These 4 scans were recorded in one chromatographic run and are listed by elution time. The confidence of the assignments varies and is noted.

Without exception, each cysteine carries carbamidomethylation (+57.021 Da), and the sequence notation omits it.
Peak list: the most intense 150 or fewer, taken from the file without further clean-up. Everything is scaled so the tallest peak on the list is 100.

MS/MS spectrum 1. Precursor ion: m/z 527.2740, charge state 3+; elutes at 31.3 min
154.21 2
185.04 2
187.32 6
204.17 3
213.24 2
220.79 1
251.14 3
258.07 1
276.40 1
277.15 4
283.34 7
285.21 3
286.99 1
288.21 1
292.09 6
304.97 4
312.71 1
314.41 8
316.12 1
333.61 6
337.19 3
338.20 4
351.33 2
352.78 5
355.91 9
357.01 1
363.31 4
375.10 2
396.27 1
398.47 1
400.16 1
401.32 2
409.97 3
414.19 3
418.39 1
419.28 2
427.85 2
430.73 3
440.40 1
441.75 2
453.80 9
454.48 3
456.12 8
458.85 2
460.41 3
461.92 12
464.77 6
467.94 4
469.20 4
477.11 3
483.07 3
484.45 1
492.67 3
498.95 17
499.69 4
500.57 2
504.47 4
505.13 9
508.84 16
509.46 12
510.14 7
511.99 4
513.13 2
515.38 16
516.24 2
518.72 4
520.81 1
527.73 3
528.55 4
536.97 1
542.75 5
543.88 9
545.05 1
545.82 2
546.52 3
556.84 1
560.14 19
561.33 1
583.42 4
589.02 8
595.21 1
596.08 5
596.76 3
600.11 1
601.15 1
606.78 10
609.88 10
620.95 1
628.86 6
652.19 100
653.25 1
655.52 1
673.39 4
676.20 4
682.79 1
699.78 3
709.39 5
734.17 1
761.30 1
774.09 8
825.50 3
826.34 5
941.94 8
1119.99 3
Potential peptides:
  YLNANPIAHTFYR, probability 0.80
  anything else, probability 0.20
Peaks accounted for: b2 (277.15), b6++ (337.19), y2 (338.20), y7++ (454.48), y9++ (560.14), y11++ (652.19), b6 (673.39)

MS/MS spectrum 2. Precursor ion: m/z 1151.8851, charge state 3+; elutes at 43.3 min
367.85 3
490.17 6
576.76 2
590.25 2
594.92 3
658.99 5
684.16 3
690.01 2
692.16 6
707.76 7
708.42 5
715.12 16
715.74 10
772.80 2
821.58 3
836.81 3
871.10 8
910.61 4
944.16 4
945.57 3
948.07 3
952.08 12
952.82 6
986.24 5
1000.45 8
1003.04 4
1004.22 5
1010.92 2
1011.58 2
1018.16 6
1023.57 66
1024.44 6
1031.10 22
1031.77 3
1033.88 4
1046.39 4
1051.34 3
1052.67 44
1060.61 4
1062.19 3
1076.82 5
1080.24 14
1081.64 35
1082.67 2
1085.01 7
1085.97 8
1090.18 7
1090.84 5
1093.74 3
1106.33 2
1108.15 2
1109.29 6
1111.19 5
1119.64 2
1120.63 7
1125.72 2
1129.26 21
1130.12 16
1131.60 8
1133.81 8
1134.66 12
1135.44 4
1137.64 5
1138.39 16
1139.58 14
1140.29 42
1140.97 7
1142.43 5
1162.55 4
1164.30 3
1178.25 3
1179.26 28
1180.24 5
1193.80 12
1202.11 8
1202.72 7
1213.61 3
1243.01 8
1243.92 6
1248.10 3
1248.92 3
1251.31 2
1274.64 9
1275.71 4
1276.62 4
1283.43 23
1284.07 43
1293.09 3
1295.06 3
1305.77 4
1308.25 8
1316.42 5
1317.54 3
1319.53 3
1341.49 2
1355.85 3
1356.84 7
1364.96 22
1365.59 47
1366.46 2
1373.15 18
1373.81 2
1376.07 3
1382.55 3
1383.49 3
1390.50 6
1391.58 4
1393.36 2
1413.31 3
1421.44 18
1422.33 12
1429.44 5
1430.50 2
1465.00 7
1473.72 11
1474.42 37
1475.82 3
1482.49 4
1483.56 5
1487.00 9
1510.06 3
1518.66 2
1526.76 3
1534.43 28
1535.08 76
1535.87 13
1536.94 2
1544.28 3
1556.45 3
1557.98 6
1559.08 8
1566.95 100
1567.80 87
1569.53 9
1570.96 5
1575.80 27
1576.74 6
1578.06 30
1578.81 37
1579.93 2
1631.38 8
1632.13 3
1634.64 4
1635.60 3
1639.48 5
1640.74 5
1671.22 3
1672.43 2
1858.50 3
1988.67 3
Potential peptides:
  QGISPELYYQITGTTEKDLHVQMESDADER, probability 0.99
Molecular formula: C147H229N39O55S | Monoisotopic mass: 3452.6042 Da | Matched intensity: 43% | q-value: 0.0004 | Protein: Trigger factor (tig, A0A2T5ILQ5)
Peaks accounted for: y4 (490.17), y6 (692.16), y16++ (952.08), y26+++ or a9 (1023.57), y18++ (1031.10), y27+++ (1052.67), y9 (1080.24), y19++ (1081.64), b20-H2O++ or y20-H2O++ (1129.26), b20++ or y20++ (1138.39), y21++ (1202.11), b11-H2O or y22-H2O++ (1274.64), y22++ (1284.07), y11 (1316.42), y11 iso1 (1317.54), y23++ (1365.59), b24-NH3++ or b24-H2O++ (1373.15), y24++ (1421.44), b26-H2O++ (1473.72), y26++ (1535.08), b28-H2O++ (1566.95), y27-H2O++ or y27-NH3++ (1569.53), b28++ (1575.80), y27++ (1578.06), b29-H2O++ (1631.38)

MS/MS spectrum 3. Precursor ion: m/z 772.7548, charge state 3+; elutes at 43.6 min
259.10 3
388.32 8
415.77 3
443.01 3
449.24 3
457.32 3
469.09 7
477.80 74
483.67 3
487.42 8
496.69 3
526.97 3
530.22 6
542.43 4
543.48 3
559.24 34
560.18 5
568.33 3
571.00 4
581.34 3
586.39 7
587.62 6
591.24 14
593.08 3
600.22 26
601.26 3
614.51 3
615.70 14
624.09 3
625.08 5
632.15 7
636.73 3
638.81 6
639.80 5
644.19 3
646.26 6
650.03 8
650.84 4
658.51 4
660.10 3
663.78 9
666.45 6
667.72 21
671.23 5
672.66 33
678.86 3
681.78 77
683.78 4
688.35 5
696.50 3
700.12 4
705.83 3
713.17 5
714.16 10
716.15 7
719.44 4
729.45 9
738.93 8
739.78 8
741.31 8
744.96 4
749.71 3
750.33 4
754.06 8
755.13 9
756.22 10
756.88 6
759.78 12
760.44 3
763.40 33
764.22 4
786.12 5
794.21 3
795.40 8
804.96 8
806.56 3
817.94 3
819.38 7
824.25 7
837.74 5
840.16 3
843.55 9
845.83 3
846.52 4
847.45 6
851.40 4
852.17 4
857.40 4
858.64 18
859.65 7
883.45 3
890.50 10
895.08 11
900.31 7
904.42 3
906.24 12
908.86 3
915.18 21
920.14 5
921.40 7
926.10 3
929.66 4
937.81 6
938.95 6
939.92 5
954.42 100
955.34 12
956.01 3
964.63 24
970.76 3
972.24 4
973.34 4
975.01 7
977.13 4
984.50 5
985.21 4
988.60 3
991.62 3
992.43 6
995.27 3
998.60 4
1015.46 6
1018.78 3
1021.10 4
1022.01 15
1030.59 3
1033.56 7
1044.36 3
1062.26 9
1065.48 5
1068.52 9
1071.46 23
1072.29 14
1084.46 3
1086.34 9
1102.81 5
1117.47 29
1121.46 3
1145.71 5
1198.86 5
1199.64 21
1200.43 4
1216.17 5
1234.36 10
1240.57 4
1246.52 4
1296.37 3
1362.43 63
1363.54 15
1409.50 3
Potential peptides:
  KLSELADEVTLYPQELVNVR, probability 0.99
Molecular formula: C103H170N26O34 | Monoisotopic mass: 2315.2373 Da | Matched intensity: 47% | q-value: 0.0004 | Protein: Phosphoglucosamine mutase (glmM, A0A2T5INY0)
Peaks accounted for: y8++ (477.80), y4 (487.42), y9++ (559.24), b11-H2O++ (591.24), y5 or b11++ (600.22), y10++ (615.70), b12-H2O++ (672.66), b12++ (681.78), y6 (729.45), y7 (857.40), b15++ (858.64), b16++ (915.18), y8 (954.42), y8 iso1 (955.34), b18++ (1022.01), b10-H2O (1068.52), b19++ (1071.46), b10 (1086.34), y9 (1117.47), b11 (1199.64), b12 (1362.43), b12 iso1 (1363.54)

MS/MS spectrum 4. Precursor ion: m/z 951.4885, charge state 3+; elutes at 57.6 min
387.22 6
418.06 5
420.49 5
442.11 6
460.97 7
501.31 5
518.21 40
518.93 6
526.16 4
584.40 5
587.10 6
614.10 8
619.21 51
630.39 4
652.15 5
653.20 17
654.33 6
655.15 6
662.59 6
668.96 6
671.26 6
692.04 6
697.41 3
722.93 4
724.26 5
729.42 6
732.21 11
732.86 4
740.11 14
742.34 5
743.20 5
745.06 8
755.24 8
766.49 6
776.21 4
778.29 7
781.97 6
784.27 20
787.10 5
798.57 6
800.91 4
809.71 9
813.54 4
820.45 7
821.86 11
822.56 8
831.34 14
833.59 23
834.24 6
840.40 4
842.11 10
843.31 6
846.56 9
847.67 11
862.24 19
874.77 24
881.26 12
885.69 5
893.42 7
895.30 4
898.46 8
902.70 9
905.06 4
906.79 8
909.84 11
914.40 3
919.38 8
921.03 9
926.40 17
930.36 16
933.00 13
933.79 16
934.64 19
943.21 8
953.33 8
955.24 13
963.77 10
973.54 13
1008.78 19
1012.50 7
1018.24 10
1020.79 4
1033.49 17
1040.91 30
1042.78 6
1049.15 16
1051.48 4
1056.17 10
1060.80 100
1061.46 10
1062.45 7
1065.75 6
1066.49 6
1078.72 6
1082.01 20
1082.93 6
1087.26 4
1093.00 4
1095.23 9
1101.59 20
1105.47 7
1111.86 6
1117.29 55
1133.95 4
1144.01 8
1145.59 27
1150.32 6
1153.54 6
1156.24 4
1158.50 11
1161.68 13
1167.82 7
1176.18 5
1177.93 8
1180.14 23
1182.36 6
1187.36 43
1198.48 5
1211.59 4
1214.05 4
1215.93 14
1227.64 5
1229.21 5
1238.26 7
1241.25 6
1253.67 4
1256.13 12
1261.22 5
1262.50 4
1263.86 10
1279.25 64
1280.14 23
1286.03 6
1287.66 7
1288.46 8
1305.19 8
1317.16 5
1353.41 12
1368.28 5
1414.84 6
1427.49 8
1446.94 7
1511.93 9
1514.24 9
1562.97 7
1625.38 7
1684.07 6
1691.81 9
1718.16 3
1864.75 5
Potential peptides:
  EVGSQAVSYTTGVPAMIGAAMVLTGQWK, probability 0.90
Molecular formula: C126H202N32O39S2 | Monoisotopic mass: 2851.4248 Da | Matched intensity: 26% | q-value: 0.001 | Protein: Carboxynorspermidine dehydrogenase (C8U37_12522, A0A2T5IAU4)
Peaks accounted for: y4 (518.21), y5 (619.21), b7-H2O (653.20), b7-H2O iso1 (654.33), b7 (671.26), b15++ (724.26), y6 (732.21), y7 (831.34), b17++ (846.56), b18++ (874.77), y9 (1033.49), b22++ (1060.80), b23++ (1117.29), b25-H2O++ (1187.36), b13-NH3 (1262.50), b17 (1691.81)

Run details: Species: Trichococcus patagoniensis. Recorded for this sample: strain: DSM 18806T; material: cells; treatment: growth at 30 °C; extract: French press lysate, in-gel tryptic digest; fraction: gel slice b. Digestion enzyme: trypsin. Run on LTQ Orbitrap, fragmented with CID. Expect fragment mass errors of up to 0.5 m/z.